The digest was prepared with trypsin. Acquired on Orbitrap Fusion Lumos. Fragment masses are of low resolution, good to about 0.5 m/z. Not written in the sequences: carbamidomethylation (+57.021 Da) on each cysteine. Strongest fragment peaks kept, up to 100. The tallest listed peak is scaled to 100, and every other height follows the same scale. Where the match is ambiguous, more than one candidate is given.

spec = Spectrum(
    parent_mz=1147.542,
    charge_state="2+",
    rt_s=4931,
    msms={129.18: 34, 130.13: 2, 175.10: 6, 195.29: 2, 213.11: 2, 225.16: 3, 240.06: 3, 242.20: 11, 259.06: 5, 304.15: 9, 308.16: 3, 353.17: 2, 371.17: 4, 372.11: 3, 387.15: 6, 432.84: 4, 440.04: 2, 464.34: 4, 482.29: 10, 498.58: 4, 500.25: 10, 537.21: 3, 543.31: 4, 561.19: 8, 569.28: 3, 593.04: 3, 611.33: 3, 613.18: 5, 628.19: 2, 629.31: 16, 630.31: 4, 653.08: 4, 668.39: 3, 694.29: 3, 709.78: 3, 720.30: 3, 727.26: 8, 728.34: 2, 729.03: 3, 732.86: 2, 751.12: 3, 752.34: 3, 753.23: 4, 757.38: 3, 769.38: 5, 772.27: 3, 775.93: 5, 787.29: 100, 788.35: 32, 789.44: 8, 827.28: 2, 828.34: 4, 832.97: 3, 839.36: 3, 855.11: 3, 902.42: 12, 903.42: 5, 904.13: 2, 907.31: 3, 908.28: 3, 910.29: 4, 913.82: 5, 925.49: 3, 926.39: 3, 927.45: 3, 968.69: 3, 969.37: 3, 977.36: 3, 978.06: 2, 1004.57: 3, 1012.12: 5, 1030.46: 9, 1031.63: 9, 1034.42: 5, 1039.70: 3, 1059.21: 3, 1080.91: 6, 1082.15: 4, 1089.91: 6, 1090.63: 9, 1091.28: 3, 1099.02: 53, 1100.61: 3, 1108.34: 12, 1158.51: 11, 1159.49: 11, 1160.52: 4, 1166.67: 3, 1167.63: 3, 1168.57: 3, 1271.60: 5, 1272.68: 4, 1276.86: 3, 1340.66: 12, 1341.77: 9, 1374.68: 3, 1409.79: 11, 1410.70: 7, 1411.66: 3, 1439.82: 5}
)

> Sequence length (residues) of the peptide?
Peptide length = 18 residues.

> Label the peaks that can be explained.
* 175.10 = y1
* 304.15 = y2
* 561.19 = y4
* 787.29 = y6
* 902.42 = y7
* 1030.46 = y8
* 1158.51 = y9
* 1271.60 = y10
* 371.17 = b3
* 500.25 = b4
* 629.31 = b5
* 757.38 = b6
* 543.31 = y4-H2O
* 1340.66 = y11-H3PO4
* 1439.82 = y12-H3PO4
* 225.16 = b2-H2O
* 353.17 = b3-H2O
* 482.29 = b4-H2O
* 611.33 = b5-H2O
* 839.36 = b7-NH3
* 925.49 = b8-H3PO4
* 1166.67 = b10-H3PO4
* 1374.68 = b11-H2O
* 1409.79 = b12-H3PO4
* 828.34 = a7
* 1099.02 = p-H3PO4²⁺
* 630.31 = b5 13C
* 788.35 = y6 13C
* 903.42 = y7 13C
* 1159.49 = y9 13C
* 1167.63 = b10-H3PO4 13C
* 1272.68 = y10 13C
* 1341.77 = y11-H3PO4 13C
* 1410.70 = b12-H3PO4 13C

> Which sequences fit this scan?
#1 [Acetyl]-SLKEEQVS[Phospho]IKQDPEQEER, probability 0.99

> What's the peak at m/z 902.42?
The annotation at m/z 902.42 is y7, which stands for the last 7 residues (DPEQEER), charge 1+.

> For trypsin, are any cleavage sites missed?
Cleavage did not occur after K3 and K10; the total is 2.

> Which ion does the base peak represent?
Ion: y6. m/z: 787.29. Corresponds to the last 6 residues (PEQEER), charge 1+.

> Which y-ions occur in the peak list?
y1, y2, y4, y6, y7, y8, y9 and y10.